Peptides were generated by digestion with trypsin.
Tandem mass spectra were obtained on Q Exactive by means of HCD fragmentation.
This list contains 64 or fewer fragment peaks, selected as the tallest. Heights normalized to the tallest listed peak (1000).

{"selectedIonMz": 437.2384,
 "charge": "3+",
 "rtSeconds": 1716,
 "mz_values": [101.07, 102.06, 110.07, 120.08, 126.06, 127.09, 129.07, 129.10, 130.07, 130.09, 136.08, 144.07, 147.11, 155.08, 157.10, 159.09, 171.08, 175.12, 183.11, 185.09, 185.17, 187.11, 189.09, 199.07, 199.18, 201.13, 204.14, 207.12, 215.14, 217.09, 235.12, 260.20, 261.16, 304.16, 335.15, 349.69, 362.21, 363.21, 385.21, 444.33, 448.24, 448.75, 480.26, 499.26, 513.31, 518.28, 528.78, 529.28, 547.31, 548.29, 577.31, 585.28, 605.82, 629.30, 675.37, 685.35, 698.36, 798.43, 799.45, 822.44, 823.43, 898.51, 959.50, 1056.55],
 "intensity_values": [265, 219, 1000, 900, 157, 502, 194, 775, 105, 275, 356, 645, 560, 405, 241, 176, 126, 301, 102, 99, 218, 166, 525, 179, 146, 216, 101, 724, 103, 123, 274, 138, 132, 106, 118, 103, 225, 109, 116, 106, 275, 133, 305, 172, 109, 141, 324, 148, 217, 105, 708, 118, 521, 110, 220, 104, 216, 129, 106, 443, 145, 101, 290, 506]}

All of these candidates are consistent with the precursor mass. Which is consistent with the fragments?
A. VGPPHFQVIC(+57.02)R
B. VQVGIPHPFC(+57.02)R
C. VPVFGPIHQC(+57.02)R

A = VGPPHFQVIC(+57.02)R. Matched b and y ions by option: 13 for A, 3 for B and 3 for C.

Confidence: 0.99
Explained peaks:
y1	175.12
y2	335.15
y3	448.24
y4	547.31
y5	675.37
y6	822.44
y7	959.50
y7++	480.26
y8	1056.55
y8++	528.78
y9++	577.31
y9+++	385.21
y10++	605.82
b2	157.10
a2	129.10
internal GP-CO	127.09
internal GP	155.08
internal PH	235.12
imm Q	101.07
imm H	110.07
imm F	120.08